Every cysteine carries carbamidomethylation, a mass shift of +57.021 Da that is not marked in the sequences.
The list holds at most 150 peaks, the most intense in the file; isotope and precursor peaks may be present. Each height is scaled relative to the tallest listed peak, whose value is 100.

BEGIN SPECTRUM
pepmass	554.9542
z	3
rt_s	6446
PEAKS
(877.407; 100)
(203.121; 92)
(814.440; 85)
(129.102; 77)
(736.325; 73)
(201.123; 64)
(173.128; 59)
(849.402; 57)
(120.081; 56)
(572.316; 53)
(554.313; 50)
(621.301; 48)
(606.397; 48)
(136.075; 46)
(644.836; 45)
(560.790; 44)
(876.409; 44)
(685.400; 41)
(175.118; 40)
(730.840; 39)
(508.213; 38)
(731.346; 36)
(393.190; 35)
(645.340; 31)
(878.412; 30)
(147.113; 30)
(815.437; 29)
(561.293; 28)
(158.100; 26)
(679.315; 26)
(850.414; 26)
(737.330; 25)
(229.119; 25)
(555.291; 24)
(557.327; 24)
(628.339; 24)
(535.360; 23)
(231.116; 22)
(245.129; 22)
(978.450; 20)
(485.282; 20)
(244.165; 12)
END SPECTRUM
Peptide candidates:
#1 RTVQSLEIDLDSMR: secure
Molecular formula: C68H119N21O25S; Cleavages seen: 9 of 13; Protein match: Keratin, type I cytoskeletal 18 (KRT18, P05783); Residues: 301-314; Protein's organism: Homo sapiens; Measured neutral mass: 1661.841 Da; Order not fixed by the main ion series: R1-Q4, S12-M13
Peak assignments: 175.118 y1, 393.190 y3, 508.213 y4, 621.301 y5, 736.325 y6, 849.402 y7, 978.450 y8, 485.282 b4, 572.316 b5, 685.400 b6, 814.440 b7, 737.330 y6 13C, 815.437 b7 13C

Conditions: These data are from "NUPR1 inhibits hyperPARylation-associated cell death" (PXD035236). Sample from Homo sapiens. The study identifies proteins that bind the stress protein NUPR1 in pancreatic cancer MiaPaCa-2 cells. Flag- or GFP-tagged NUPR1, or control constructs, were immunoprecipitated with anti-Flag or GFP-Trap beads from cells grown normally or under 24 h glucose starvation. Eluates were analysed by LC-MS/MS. Cleaved with trypsin. Instrument: Q Exactive Plus; fragmentation: HCD.